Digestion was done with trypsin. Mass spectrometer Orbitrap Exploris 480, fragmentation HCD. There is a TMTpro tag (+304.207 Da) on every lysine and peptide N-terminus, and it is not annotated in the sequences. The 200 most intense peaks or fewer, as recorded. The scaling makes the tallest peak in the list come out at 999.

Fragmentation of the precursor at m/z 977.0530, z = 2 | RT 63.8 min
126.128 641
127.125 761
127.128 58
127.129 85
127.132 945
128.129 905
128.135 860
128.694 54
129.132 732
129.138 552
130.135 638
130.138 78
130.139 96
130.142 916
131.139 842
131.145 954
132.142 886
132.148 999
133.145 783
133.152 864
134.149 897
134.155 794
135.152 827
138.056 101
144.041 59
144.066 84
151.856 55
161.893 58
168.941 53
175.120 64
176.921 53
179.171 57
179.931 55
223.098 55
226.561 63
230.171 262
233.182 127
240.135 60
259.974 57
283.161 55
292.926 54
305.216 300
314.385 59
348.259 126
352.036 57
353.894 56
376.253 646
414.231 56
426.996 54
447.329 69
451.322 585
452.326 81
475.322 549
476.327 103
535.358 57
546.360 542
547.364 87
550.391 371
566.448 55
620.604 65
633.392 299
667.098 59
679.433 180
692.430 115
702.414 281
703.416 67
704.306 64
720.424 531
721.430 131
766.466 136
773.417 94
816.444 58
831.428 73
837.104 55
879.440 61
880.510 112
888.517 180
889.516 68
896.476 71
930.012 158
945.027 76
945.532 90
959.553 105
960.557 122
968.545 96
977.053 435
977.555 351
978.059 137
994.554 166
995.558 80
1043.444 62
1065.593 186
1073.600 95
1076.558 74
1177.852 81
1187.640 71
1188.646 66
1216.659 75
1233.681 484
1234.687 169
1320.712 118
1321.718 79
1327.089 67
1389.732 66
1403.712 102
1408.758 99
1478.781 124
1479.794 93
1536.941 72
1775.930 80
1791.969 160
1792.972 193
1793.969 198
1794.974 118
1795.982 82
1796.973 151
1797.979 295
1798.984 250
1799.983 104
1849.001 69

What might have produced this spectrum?
AVASSPAANNSEVK
Estimated probability: 99%

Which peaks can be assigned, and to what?
451.322 [y1], 550.391 [y2], 679.433 [y3], 766.466 [y4], 880.510 [y5], 994.554 [y6], 1065.593 [y7], 1233.681 [y9], 1320.712 [y10], 1478.781 [y12], 376.253 [b1], 475.322 [b2], 546.360 [b3], 633.392 [b4], 720.424 [b5], 888.517 [b7], 959.553 [b8], 1073.600 [b9], 1187.640 [b10], 1403.712 [b12], 1216.659 [y9-NH3], 1389.732 [y11-H2O], 702.414 [b5-H2O], 348.259 [a1], 447.329 [a2], 692.430 [a5], 968.545 [parent-NH3 2+], 977.053 [parent 2+], 240.135 [internal-PAA], 305.216 [tag ion], 126.128 [tag reporter], 127.125 [tag reporter], 127.128 [tag reporter], 127.129 [tag reporter], 127.132 [tag reporter], 128.129 [tag reporter], 128.135 [tag reporter], 129.132 [tag reporter], 129.138 [tag reporter], 130.135 [tag reporter], 130.138 [tag reporter], 130.139 [tag reporter], 130.142 [tag reporter], 131.139 [tag reporter], 131.145 [tag reporter], 132.142 [tag reporter], 132.148 [tag reporter], 133.145 [tag reporter], 133.152 [tag reporter], 134.149 [tag reporter], 134.155 [tag reporter], 135.152 [tag reporter], 452.326 [y1 isotope], 476.327 [b2 isotope], 547.364 [b3 isotope], 703.416 [b5-H2O isotope], 721.430 [b5 isotope], 889.516 [b7 isotope], 960.557 [b8 isotope], 977.555 [parent 2+ isotope], 978.059 [parent 2+ 2nd isotope], 995.558 [y6 isotope], 1188.646 [b10 isotope], 1234.687 [y9 isotope], 1321.718 [y10 isotope], 1479.794 [y12 isotope]

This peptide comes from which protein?
Calmodulin-regulated spectrin-associated protein 3 (Camsap3, Q80VC9), residues 551 to 564.

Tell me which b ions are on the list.
b1, b2, b3, b4, b5, b7, b8, b9, b10 and b12.

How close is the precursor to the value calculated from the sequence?
Referenced to the computed m/z of 977.0485, the error is +4.6 ppm.